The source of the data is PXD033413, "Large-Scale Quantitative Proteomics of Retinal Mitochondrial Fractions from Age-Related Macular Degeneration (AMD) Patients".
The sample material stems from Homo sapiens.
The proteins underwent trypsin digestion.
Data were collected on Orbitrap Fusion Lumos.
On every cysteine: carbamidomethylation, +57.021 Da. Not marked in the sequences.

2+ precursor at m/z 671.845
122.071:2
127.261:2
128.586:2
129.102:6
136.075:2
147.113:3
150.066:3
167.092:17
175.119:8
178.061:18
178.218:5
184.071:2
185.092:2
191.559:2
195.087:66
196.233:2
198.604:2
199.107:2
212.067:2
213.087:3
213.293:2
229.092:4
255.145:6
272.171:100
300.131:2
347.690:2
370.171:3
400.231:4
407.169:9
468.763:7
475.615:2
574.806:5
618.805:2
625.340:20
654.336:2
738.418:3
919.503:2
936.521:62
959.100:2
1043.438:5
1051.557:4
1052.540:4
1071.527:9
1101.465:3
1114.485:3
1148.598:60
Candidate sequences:
1. GHPDPTLPQPQR (confidence 0.85)
2. GHPDPTLPQQPR (confidence 0.15)
Modifications: none; Elemental formula: C58H91N19O18; Share of listed intensity explained: 58%; Cleavages seen: 7 of 11; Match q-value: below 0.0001; Protein: Palmitoyl thioesterase CPT1C (CPT1C, Q8TCG5); Species: Homo sapiens; Precursor neutral mass: 1341.675 Da; Order taken from the database: G1-H2, P5-T6, P8-Q9, P10-Q11
Peak assignments, taking the likeliest candidate: 167.092: a2, 175.119: y1, 185.092: internal PD-CO, 195.087: b2, 199.107: internal PT, 213.087: internal PD, 400.231: y3, 407.169: b4, 468.763: y8^2+, 574.806: y10^2+, 625.340: y5, 738.418: y6, 919.503: y8-NH3, 936.521: y8, 1051.557: y9, 1148.598: y10